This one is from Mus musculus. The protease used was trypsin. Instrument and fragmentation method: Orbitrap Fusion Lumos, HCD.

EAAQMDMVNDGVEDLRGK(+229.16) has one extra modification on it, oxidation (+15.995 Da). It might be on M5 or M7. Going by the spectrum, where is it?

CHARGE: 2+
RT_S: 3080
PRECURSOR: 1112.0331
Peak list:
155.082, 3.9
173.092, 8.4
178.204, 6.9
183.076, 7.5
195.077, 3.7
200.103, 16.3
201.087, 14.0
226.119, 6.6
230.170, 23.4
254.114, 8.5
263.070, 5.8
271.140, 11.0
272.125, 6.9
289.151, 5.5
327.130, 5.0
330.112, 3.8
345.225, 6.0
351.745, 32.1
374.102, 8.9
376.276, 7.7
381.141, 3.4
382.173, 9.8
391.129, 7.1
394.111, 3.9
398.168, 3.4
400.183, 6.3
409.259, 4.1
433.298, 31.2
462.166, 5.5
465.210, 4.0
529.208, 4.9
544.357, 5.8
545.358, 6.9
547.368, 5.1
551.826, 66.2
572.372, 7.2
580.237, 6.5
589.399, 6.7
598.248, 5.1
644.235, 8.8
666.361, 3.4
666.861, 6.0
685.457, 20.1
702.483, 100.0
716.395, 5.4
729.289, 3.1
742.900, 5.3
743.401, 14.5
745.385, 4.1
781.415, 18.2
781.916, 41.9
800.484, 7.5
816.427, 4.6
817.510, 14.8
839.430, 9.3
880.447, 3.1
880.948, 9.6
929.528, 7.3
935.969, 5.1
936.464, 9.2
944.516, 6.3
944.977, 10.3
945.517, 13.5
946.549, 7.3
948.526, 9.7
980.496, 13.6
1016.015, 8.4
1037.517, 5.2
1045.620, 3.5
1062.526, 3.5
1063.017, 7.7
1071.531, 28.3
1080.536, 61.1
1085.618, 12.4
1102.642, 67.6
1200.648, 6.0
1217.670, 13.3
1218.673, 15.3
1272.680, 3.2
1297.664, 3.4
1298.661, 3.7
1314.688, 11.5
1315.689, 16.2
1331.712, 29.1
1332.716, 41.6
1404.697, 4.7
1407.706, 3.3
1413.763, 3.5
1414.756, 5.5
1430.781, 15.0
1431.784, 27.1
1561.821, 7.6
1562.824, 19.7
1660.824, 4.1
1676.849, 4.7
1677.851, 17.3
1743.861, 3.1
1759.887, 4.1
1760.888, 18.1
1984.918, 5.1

With the modification on M5 there is a fit to y12^2+ at 781.415, y12 at 1561.821 and y13 at 1676.849; with it on M7 there is not. M5 carries the modification: EAAQM(+15.99)DMVNDGVEDLRGK(+229.16).

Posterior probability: 0.99
Peak labels:
376.276: y1
433.298: y2
589.399: y3
702.483: y4
817.510: y5
946.549: y6
1045.620: y7
1102.642: y8
1217.670: y9
1331.712: y10
666.361: y10^2+
1430.781: y11
1561.821: y12
781.415: y12^2+
1676.849: y13
201.087: b2
272.125: b3
400.183: b4
572.372: y3-NH3
685.457: y4-NH3
800.484: y5-NH3
929.528: y6-NH3
1085.618: y8-NH3
1200.648: y9-NH3
1314.688: y10-NH3
1413.763: y11-NH3
1759.887: y14-CH4SO
183.076: b2-H2O
254.114: b3-H2O
382.173: b4-H2O
529.208: b5-H2O
598.248: b6-CH4SO
644.235: b6-H2O
729.289: b7-CH4SO
173.092: a2
271.140: internal AAQ
391.129: internal QM(+15.99)D
394.111: internal M(+15.99)DM
462.166: internal AQM(+15.99)D
230.170: whole tag
1218.673: y9 13C
1315.689: y10-NH3 13C
1332.716: y10 13C
1414.756: y11-NH3 13C